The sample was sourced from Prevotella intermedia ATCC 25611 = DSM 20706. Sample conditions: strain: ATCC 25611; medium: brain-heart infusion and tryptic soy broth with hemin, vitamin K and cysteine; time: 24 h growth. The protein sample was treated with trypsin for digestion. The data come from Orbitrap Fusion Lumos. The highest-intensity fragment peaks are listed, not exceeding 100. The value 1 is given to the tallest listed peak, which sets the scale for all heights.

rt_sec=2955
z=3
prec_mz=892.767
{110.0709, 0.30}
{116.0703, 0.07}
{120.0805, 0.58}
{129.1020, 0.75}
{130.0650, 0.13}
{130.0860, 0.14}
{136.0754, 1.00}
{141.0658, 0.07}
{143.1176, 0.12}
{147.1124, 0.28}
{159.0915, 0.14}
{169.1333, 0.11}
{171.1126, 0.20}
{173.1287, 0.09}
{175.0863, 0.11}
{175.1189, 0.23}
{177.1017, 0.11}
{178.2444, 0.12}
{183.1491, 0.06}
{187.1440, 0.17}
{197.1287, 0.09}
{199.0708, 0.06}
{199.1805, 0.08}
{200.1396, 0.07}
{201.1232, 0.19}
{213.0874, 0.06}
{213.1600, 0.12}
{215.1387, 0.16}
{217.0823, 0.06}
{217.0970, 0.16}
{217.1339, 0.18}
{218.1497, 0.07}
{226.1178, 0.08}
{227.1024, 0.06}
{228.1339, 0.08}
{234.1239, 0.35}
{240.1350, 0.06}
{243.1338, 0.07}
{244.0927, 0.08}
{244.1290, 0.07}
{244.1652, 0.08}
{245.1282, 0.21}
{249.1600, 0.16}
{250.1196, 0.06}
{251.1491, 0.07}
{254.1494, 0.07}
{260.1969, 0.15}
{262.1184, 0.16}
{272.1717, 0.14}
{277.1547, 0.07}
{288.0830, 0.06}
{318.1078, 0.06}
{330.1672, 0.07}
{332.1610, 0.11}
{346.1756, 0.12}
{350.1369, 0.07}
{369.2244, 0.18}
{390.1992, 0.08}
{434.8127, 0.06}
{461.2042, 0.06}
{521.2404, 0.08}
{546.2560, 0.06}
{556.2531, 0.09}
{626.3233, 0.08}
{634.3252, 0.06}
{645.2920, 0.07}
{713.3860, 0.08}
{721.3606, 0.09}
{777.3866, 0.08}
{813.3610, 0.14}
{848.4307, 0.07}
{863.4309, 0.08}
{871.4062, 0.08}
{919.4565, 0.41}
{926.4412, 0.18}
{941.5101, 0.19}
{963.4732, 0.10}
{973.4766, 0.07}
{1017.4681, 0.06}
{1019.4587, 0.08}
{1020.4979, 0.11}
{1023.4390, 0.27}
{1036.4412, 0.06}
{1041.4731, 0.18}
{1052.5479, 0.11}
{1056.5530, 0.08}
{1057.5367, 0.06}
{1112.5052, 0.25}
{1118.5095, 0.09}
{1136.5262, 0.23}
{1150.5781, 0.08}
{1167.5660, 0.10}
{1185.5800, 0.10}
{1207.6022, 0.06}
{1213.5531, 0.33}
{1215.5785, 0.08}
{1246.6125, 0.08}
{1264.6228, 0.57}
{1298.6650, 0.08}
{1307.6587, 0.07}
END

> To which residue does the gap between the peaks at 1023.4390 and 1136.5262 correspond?
gap=113.0872; residue=leucine or isoleucine (L/I); residue mass=113.0841

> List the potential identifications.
{"ASDGKTNYEGLYIPFTPTSIMDGAK": "near certain, 99%"}

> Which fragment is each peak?
mz,ion
120.0805,F immonium
129.1020,y1-H2O
130.0860,y1-NH3
136.0754,Y immonium
141.0658,b2-H2O
147.1124,y1
200.1396,y2-H2O
201.1232,y2-NH3
218.1497,y2
244.0927,internal DGA
346.1756,internal PFT
350.1369,internal YEG
390.1992,y4
521.2404,y5
634.3252,y6
645.2920,internal PTSIMD
721.3606,y7
919.4565,y9
1020.4979,y10
1023.4390,b10
1118.5095,b11-H2O
1136.5262,b11
1167.5660,y11
1246.6125,y12-H2O
1264.6228,y12

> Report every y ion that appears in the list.
y1, y2, y4, y5, y6, y7, y9, y10, y11 and y12.

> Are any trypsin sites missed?
Yes: after K5 (1 in all).